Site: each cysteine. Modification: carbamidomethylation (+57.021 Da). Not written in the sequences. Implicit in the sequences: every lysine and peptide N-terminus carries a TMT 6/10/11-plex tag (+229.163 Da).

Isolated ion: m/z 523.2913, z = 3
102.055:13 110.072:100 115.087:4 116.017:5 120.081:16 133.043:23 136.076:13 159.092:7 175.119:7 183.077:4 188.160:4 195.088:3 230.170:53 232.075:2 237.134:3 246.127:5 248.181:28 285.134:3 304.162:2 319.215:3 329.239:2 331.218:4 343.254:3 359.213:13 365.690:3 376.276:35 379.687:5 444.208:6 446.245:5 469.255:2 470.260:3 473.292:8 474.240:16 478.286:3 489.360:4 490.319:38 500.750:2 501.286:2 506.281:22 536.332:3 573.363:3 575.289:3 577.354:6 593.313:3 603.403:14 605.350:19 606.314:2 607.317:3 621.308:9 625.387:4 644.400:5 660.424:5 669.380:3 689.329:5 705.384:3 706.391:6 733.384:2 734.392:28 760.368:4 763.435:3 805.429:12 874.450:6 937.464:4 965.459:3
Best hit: EFVEACLNK
Chance of being right: 99%
Not ruled out: none
Chemical formula: C64[13C]8H116N14[15N]2O20S
Precursor mass error: +2.5 ppm
Explained intensity: 50%
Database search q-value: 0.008
Order not shown by the fragments: none
Peak assignments: y1 = 376.28; y2 = 490.32; y3 = 603.40; y4 = 763.44; b1 = 359.21; b2 = 506.28; b3 = 605.35; b4 = 734.39; b5 = 805.43; b6 = 965.46; y2-17 = 473.29; a1 = 331.22; a2 = 478.29; a3 = 577.35; a6 = 937.46; immonium E = 102.06; immonium F = 120.08; immonium C(cam) = 133.04; whole tag = 230.17

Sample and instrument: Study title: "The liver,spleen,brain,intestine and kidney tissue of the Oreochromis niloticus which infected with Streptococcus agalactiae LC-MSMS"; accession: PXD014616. This one is from Oreochromis niloticus niloticus. Experimental condition: fraction: 10. Peptides were generated by digestion with trypsin. Acquired on Q Exactive with HCD.